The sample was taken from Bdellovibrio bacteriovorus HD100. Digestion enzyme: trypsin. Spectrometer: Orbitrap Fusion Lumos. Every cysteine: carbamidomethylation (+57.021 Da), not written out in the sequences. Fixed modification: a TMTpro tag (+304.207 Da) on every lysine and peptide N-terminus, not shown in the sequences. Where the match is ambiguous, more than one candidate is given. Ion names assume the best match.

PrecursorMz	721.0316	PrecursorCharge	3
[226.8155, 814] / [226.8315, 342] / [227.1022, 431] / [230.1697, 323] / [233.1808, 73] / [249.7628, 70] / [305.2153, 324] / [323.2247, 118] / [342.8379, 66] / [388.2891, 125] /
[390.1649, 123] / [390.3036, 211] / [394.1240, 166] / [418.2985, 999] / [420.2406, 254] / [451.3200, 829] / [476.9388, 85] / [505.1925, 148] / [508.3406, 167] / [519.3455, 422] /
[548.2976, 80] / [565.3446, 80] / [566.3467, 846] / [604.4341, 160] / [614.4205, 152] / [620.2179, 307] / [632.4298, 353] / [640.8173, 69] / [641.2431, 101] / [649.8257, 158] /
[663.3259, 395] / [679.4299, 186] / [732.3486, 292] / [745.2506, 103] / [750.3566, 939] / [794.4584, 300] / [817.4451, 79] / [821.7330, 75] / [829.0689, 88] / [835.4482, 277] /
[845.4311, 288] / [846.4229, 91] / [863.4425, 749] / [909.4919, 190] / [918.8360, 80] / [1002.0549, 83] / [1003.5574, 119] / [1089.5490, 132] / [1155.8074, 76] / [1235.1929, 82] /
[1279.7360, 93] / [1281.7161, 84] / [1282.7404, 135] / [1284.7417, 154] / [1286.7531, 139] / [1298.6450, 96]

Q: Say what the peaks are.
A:
ion	m/z
int(PE)	227.1022
intact tag	305.2153
int(PEY)	390.1649
int(YDD)	394.1240
b(1)	420.2406
y(1)	451.3200
int(PEYD)	505.1925
b(2)	548.2976
y(2)	566.3467
int(PEYDD)	620.2179
y(8)-H2O++	640.8173
y(8)++	649.8257
b(3)	663.3259
y(3)	679.4299
b(4)-H2O	732.3486
b(4)	750.3566
y(4)	794.4584
a(5)	835.4482
b(5)-H2O	845.4311
b(5)-NH3	846.4229
b(5)	863.4425
y(5)	909.4919
y(8)	1298.6450

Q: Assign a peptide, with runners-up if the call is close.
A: DQDSLPEYDDLDK
ID confidence: firm, 99%

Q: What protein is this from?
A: Glutamine-dependent NAD(+) synthetase (nadE, Q6MGT5), residues 468 to 480.

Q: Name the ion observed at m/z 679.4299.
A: m/z 679.4299 corresponds to y(3), i.e. the last 3 residues (LDK), charge 1+.

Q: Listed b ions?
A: b1, b2, b3, b4 and b5.

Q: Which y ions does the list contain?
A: y1, y2, y3, y4, y5 and y8.